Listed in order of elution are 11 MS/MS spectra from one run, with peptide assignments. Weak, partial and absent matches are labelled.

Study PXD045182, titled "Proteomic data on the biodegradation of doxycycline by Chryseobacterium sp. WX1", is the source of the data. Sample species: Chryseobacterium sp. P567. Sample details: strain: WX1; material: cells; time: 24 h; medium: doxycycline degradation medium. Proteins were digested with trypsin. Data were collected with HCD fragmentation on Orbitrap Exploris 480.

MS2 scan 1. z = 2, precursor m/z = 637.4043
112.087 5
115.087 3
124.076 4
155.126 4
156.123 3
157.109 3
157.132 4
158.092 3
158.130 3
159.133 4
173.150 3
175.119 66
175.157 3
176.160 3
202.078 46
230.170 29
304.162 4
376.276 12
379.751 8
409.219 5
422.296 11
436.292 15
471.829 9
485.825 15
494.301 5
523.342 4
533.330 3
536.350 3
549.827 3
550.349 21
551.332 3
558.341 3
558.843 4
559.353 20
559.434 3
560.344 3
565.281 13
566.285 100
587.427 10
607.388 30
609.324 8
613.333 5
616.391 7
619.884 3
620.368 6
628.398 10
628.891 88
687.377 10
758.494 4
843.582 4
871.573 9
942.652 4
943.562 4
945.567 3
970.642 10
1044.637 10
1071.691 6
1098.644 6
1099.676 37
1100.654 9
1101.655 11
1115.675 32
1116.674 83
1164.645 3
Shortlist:
#1 (+229.16)-K(+229.16)GNLVER [weak, 60%]
#2 none of these [weak, 40%]
Assigned peaks: {"175.12": "y1", "304.16": "y2", "687.38": "y6", "587.43": "b1", "758.49": "b3", "871.57": "b4", "436.29": "b4^2+", "970.64": "b5", "485.83": "b5^2+", "1099.68": "b6", "550.35": "b6^2+", "157.11": "y1-H2O", "158.09": "y1-NH3", "613.33": "y5-NH3", "559.43": "a1", "843.58": "a4", "942.65": "a5", "1071.69": "a6", "628.40": "precursor-H2O^2+", "628.89": "precursor-NH3^2+", "112.09": "immonium R-NH3", "230.17": "tag ion"}

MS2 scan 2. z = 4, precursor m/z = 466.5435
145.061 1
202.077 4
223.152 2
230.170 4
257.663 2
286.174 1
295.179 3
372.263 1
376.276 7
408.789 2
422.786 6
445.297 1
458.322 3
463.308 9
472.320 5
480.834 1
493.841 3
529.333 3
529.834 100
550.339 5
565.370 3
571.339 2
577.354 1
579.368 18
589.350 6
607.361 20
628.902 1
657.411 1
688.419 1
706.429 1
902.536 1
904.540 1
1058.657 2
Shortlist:
#1 (+229.16)-K(+229.16)VGTVDVVGSSK(+229.16) [strong, 90%]
#2 (+229.16)-K(+229.16)LGSVDVVGSSK(+229.16) [very weak, 5%]
Modifications: a TMT 6/10/11-plex tag on the N-terminus, a TMT 6/10/11-plex tag on K1 and a TMT 6/10/11-plex tag on K12 | Elemental formula: C74[13C]12H150N17[15N]3O24 | Monoisotopic mass: 1862.1445 Da | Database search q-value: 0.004 | From protein: Phosphoserine aminotransferase (serC, A0AAJ1R0B5)
Assigned peaks for the first candidate: {"376.28": "y1", "463.31": "y2", "550.34": "y3", "607.36": "y4", "706.43": "y5", "372.26": "b3^2+", "422.79": "b4^2+", "472.32": "b5^2+", "1058.66": "b6", "529.83": "b6^2+", "579.37": "b7^2+", "628.90": "b8^2+", "657.41": "b9^2+", "445.30": "y2-H2O", "223.15": "y2-H2O^2+", "589.35": "y4-H2O", "295.18": "y4-H2O^2+", "688.42": "y5-H2O", "145.06": "internal-GS", "230.17": "tag ion"}

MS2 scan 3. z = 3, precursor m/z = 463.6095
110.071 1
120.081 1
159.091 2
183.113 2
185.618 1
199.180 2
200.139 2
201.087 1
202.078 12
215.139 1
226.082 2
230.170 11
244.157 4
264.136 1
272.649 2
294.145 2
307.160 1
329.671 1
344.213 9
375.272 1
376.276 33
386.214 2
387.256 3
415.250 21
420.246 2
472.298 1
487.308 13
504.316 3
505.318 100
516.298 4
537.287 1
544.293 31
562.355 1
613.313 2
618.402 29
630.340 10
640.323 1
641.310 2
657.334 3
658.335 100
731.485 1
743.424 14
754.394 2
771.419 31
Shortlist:
#1 (+229.16)-NAENLIEK(+229.16) [very strong, 99%]
Modifications: a TMT 6/10/11-plex tag on the N-terminus and a TMT 6/10/11-plex tag on K8 | Elemental formula: C55[13C]8H107N13[15N]2O19 | Monoisotopic mass: 1387.8077 Da | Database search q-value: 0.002
Assigned peaks: {"376.28": "y1", "505.32": "y2", "618.40": "y3", "731.49": "y4", "344.21": "b1", "415.25": "b2", "544.29": "b3", "658.34": "b4", "771.42": "b5", "487.31": "y2-H2O", "244.16": "y2-H2O^2+", "640.32": "b4-H2O", "641.31": "b4-NH3", "754.39": "b5-NH3", "387.26": "a2", "516.30": "a3", "630.34": "a4", "743.42": "a5", "201.09": "internal-AE", "230.17": "tag ion"}

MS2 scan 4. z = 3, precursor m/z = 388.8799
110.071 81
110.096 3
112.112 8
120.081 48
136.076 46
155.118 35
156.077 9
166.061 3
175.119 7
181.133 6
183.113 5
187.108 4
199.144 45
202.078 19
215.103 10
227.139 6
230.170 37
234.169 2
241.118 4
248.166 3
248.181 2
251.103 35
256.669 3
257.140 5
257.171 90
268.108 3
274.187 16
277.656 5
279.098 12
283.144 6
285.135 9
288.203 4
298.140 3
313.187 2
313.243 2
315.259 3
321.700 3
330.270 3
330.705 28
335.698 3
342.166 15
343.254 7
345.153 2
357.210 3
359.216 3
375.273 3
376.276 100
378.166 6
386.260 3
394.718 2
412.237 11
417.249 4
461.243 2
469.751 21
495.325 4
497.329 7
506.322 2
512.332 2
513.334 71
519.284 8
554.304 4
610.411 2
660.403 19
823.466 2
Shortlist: not identified

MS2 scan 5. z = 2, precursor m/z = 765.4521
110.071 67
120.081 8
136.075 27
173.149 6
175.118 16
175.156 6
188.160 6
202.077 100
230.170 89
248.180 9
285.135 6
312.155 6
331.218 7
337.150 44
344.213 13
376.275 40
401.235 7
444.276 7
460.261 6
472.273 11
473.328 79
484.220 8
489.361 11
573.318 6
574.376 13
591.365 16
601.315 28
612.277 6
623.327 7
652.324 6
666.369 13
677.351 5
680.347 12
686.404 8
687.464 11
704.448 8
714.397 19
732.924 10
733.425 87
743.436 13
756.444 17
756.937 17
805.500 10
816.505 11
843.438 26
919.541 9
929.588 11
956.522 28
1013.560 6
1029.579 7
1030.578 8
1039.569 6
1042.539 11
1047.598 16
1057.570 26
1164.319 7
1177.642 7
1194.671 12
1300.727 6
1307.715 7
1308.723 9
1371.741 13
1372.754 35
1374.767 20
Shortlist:
#1 (+229.16)-NGAEIELTPK(+229.16) [very strong, 99%]
Modifications: a TMT 6/10/11-plex tag on the N-terminus and a TMT 6/10/11-plex tag on K10 | Elemental formula: C62[13C]8H118N14[15N]2O21 | Monoisotopic mass: 1528.8867 Da | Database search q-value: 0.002 | From protein: Response regulator transcription factor (EU348_17895, A0A411DRH5)
Assigned peaks: {"376.28": "y1", "473.33": "y2", "574.38": "y3", "687.46": "y4", "816.51": "y5", "929.59": "y6", "344.21": "b1", "401.24": "b2", "472.27": "b3", "601.32": "b4", "714.40": "b5", "843.44": "b6", "956.52": "b7", "1057.57": "b8", "1039.57": "b8-H2O", "444.28": "a3", "573.32": "a4", "686.40": "a5", "1029.58": "a8", "756.44": "precursor-H2O^2+", "756.94": "precursor-NH3^2+", "230.17": "tag ion", "1030.58": "a8 isotope"}

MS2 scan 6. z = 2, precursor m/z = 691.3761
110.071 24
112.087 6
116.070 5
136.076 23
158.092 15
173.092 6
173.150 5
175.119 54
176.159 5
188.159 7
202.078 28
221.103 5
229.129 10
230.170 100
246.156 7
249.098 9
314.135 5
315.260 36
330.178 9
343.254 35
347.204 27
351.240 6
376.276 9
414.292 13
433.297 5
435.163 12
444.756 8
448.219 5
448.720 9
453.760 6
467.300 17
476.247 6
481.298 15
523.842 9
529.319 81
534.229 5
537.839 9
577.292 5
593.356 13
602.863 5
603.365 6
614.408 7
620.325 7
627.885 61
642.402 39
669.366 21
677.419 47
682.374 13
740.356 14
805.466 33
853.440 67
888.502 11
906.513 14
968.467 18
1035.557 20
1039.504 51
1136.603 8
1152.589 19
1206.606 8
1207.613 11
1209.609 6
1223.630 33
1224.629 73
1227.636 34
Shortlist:
#1 (+229.16)-IADIYTETAR [strong, 90%]
Modifications: a TMT 6/10/11-plex tag on the N-terminus | Elemental formula: C58[13C]4H101N14[15N]O20 | Monoisotopic mass: 1380.7452 Da | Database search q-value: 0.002
Assigned peaks: {"175.12": "y1", "246.16": "y2", "347.20": "y3", "476.25": "y4", "577.29": "y5", "740.36": "y6", "853.44": "y7", "968.47": "y8", "1039.50": "y9", "343.25": "b1", "414.29": "b2", "529.32": "b3", "642.40": "b4", "805.47": "b5", "906.51": "b6", "1035.56": "b7", "1136.60": "b8", "158.09": "y1-NH3", "229.13": "y2-NH3", "330.18": "y3-NH3", "888.50": "b6-H2O", "315.26": "a1", "614.41": "a4", "682.37": "precursor-H2O^2+", "173.09": "internal-TA", "112.09": "immonium R-NH3", "136.08": "immonium Y", "230.17": "tag ion"}

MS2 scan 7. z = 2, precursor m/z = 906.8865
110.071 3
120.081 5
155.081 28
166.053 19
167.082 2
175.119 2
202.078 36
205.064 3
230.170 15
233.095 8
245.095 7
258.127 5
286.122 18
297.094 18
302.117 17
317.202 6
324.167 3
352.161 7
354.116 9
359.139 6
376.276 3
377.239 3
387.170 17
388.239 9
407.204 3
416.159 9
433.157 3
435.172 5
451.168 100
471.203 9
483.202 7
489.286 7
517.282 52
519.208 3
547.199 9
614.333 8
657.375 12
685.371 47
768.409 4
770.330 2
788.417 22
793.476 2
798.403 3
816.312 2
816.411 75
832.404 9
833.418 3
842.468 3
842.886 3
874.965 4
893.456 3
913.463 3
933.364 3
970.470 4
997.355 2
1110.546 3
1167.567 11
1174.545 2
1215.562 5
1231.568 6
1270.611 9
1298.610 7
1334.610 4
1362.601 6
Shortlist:
#1 (+229.16)-SAEPAMPM(+15.99)GGGMPGMM(+15.99) [strong, 90%]
#2 (+229.16)-SAEPAMPM(+15.99)GGGMPGM(+15.99)M [very weak, 5%]
Modifications: a TMT 6/10/11-plex tag on the N-terminus, oxidation on M8 and oxidation on M16 | Elemental formula: C70[13C]4H122N17[15N]O24S5 | Monoisotopic mass: 1811.7587 Da | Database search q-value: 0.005 | From protein: Chaperonin GroEL (groL, A0A411DKB4)
Assigned peaks for the first candidate: {"166.05": "y1", "297.09": "y2", "354.12": "y3", "451.17": "y4", "997.36": "y10", "317.20": "b1", "388.24": "b2", "517.28": "b3", "614.33": "b4", "685.37": "b5", "816.41": "b6", "913.46": "b7", "1174.55": "b10", "1231.57": "b11", "1362.60": "b12", "233.10": "y2-CH4SO", "387.17": "y4-CH4SO", "433.16": "y4-H2O", "933.36": "y10-CH4SO", "798.40": "b6-H2O", "1110.55": "b10-CH4SO", "1167.57": "b11-CH4SO", "1298.61": "b12-CH4SO", "489.29": "a3", "657.38": "a5", "788.42": "a6", "1334.61": "a12", "155.08": "internal-PG", "205.06": "internal-M(+15.99)G", "245.10": "internal-PM(+15.99)", "286.12": "internal-GMP", "302.12": "internal-PM(+15.99)G", "359.14": "internal-PM(+15.99)GG", "416.16": "internal-PM(+15.99)GGG", "547.20": "internal-PM(+15.99)GGGM", "230.17": "tag ion"}

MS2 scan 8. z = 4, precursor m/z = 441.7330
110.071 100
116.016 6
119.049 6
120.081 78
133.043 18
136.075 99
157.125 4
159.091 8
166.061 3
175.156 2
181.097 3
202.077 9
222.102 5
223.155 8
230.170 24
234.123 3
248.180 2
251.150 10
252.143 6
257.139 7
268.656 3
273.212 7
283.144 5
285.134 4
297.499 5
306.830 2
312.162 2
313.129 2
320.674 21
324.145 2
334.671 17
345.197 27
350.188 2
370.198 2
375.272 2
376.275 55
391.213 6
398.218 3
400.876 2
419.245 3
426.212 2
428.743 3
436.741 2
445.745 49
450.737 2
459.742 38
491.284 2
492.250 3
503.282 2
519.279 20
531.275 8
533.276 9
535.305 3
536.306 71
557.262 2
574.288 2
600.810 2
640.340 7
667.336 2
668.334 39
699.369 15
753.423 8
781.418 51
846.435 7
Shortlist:
#1 (+229.16)-DWHLHFYC(+57.02)K(+229.16) [very strong, 98%]
Modifications: a TMT 6/10/11-plex tag on the N-terminus, carbamidomethylation on C8 and a TMT 6/10/11-plex tag on K9 | Elemental formula: C78[13C]8H120N18[15N]2O18S | Monoisotopic mass: 1762.9019 Da | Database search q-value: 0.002
Assigned peaks: {"376.28": "y1", "536.31": "y2", "268.66": "y2^2+", "699.37": "y3", "350.19": "y3^2+", "846.44": "y4", "492.25": "y5^2+", "345.20": "b1", "531.28": "b2", "668.33": "b3", "334.67": "b3^2+", "781.42": "b4", "391.21": "b4^2+", "459.74": "b5^2+", "306.83": "b5^3+", "533.28": "b6^2+", "519.28": "y2-NH3", "450.74": "b5-H2O^2+", "503.28": "a2", "640.34": "a3", "753.42": "a4", "223.16": "internal-HL-CO", "251.15": "internal-HL", "257.14": "internal-HF-CO", "285.13": "internal-HF", "324.15": "internal-WH", "398.22": "internal-LHF", "574.29": "internal-WHLH", "110.07": "immonium H", "120.08": "immonium F", "133.04": "immonium C(cam)", "136.08": "immonium Y", "159.09": "immonium W", "230.17": "tag ion"}

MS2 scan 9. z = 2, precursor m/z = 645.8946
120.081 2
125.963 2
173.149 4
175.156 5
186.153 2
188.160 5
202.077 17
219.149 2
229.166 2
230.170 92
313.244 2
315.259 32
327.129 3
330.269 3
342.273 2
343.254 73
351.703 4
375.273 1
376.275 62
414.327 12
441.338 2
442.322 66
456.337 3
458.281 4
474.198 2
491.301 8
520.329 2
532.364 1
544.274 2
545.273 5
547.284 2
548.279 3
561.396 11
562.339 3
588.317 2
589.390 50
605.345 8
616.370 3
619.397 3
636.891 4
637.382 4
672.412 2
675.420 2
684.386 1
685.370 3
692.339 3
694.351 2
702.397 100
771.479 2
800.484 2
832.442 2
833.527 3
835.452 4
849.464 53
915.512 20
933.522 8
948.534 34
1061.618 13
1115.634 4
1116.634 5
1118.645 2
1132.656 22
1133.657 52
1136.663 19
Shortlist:
#1 (+229.16)-LVFPNDK(+229.16) [strong, 95%]
Modifications: a TMT 6/10/11-plex tag on the N-terminus and a TMT 6/10/11-plex tag on K7 | Elemental formula: C55[13C]8H101N11[15N]2O15 | Monoisotopic mass: 1289.7749 Da | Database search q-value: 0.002 | From protein: DUF5103 domain-containing protein (EU348_06005, A0A411DK97)
Assigned peaks: {"376.28": "y1", "491.30": "y2", "605.35": "y3", "702.40": "y4", "351.70": "y4^2+", "849.46": "y5", "948.53": "y6", "343.25": "b1", "442.32": "b2", "589.39": "b3", "800.48": "b5", "915.51": "b6", "588.32": "y3-NH3", "684.39": "y4-H2O", "685.37": "y4-NH3", "832.44": "y5-NH3", "315.26": "a1", "414.33": "a2", "561.40": "a3", "636.89": "precursor-H2O^2+", "637.38": "precursor-NH3^2+", "327.13": "internal-PND", "474.20": "internal-FPND", "120.08": "immonium F", "230.17": "tag ion"}

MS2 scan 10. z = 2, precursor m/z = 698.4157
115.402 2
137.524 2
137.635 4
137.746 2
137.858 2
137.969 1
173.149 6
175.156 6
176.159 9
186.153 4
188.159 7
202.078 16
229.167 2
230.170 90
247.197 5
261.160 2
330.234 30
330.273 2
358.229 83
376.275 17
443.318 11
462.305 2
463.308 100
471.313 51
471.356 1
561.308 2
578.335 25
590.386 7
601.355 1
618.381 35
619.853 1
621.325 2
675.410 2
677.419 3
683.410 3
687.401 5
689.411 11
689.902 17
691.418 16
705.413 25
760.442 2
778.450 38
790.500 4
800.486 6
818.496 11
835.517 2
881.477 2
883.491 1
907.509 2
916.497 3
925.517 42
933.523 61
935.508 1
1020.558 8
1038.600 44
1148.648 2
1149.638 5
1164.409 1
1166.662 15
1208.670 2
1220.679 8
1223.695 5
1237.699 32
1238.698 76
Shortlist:
#1 (+229.16)-QLFSLDSK(+229.16) [very strong, 98%]
Modifications: a TMT 6/10/11-plex tag on the N-terminus and a TMT 6/10/11-plex tag on K8 | Elemental formula: C58[13C]8H108N12[15N]2O18 | Monoisotopic mass: 1394.8175 Da | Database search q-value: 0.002
Assigned peaks: {"376.28": "y1", "463.31": "y2", "578.34": "y3", "691.42": "y4", "778.45": "y5", "925.52": "y6", "1038.60": "y7", "358.23": "b1", "471.31": "b2", "618.38": "b3", "705.41": "b4", "818.50": "b5", "933.52": "b6", "1020.56": "b7", "561.31": "y3-NH3", "760.44": "y5-H2O", "907.51": "y6-H2O", "601.36": "b3-NH3", "687.40": "b4-H2O", "800.49": "b5-H2O", "916.50": "b6-NH3", "330.23": "a1", "443.32": "a2", "590.39": "a3", "677.42": "a4", "790.50": "a5", "689.41": "precursor-H2O^2+", "689.90": "precursor-NH3^2+", "261.16": "internal-LF", "230.17": "tag ion"}

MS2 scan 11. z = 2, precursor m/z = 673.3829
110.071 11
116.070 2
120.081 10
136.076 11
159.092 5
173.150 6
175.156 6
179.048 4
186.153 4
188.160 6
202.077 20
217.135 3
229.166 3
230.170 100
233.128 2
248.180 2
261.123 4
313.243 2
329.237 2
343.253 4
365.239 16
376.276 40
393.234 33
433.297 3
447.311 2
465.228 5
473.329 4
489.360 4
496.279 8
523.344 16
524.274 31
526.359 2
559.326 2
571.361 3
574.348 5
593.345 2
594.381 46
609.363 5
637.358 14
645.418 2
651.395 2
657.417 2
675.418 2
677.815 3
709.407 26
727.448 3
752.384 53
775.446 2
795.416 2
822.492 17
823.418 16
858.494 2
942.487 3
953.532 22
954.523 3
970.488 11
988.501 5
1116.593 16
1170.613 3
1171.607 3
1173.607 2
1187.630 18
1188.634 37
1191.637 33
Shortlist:
#1 (+229.16)-YMIDAFK(+229.16) [strong, 85%]
#2 none of these [very weak, 15%]
Modifications: a TMT 6/10/11-plex tag on the N-terminus and a TMT 6/10/11-plex tag on K7 | Elemental formula: C58[13C]8H102N10[15N]2O15S | Monoisotopic mass: 1344.7517 Da | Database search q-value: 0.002
Assigned peaks: {"376.28": "y1", "523.34": "y2", "594.38": "y3", "709.41": "y4", "822.49": "y5", "953.53": "y6", "393.23": "b1", "524.27": "b2", "637.36": "b3", "752.38": "b4", "823.42": "b5", "970.49": "b6", "365.24": "a1", "496.28": "a2", "609.36": "a3", "120.08": "immonium F", "136.08": "immonium Y", "230.17": "tag ion"}